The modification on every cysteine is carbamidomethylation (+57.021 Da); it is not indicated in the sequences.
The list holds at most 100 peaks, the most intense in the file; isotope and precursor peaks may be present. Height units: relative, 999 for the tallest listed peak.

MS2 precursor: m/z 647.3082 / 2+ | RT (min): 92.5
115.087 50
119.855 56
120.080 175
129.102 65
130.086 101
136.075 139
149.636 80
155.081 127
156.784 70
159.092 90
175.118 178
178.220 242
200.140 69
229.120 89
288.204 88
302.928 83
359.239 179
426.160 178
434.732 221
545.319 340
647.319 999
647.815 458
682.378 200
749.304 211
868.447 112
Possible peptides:
1. [Gln->pyro-Glu]-QAAGDWHWALR, probability 99%
Elemental formula: C60H80N18O15; Calculated mass: 1292.6051 Da; Precursor error: -2.5 ppm; Share of listed intensity explained: 42%; Backbone bonds with an ion: 6 of 10; Species: Homo sapiens
Fragment annotation:
a2	155.081
immonium W	159.092
y1	175.118
y2	288.204
y3	359.239
b5	426.160
y6^2	434.732
y4	545.319
y5	682.378
b7	749.304
y6	868.447

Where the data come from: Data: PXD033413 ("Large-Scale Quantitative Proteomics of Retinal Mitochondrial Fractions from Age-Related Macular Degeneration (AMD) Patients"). Origin (species): Homo sapiens. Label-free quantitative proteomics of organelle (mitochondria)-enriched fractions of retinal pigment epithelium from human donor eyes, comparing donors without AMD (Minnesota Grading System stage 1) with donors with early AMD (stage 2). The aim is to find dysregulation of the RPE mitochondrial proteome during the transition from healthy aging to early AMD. Sample details: material: retinal pigment epithelium, organelle-enriched fraction; clinical group: early AMD (Minnesota Grading System stage 2). Proteins were cut into peptides with trypsin. Instrument for these spectra: Orbitrap Fusion Lumos.